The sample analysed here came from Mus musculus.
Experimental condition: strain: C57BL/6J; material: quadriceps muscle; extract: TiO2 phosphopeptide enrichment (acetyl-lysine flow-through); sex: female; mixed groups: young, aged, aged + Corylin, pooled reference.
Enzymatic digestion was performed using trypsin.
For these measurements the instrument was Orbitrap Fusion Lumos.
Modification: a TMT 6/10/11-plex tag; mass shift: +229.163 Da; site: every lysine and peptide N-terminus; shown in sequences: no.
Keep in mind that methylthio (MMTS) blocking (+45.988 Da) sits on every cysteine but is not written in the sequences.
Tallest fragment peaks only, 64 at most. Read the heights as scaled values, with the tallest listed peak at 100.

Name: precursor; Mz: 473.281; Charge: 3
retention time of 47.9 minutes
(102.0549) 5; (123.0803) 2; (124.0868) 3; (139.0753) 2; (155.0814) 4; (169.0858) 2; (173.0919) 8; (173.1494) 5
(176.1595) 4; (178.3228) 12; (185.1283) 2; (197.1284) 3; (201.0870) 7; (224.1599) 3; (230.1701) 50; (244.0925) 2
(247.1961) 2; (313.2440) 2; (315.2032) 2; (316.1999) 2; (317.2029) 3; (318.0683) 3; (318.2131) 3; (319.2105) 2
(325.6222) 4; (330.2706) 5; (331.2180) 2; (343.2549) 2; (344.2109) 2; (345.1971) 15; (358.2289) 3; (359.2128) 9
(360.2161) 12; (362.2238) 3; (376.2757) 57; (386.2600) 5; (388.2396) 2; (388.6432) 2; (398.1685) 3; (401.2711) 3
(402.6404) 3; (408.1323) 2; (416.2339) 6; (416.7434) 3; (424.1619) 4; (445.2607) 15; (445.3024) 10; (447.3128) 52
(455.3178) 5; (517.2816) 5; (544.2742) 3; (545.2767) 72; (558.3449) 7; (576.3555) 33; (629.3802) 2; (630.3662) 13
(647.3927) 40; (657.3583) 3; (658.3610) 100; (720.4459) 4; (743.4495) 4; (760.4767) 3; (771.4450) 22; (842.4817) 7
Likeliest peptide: DAELIAEAK - almost certain, 99%
Theoretical neutral mass: 1416.8230 Da
Interpreted peaks: 102.0549 (imm E), 173.0919 (int(AE-CO)), 185.1283 (int(IA)), 201.0870 (int(AE)), 224.1599 (y2^2), 230.1701 (tag ion), 317.2029 (a1), 345.1971 (b1), 376.2757 (y1), 388.2396 (a2), 416.2339 (b2), 447.3128 (y2), 517.2816 (a3), 545.2767 (b3), 558.3449 (y3-H2O), 576.3555 (y3), 629.3802 (y4-H2O), 630.3662 (y4-NH3), 647.3927 (y4), 658.3610 (b4), 743.4495 (y5-NH3), 760.4767 (y5), 771.4450 (b5), 842.4817 (b6)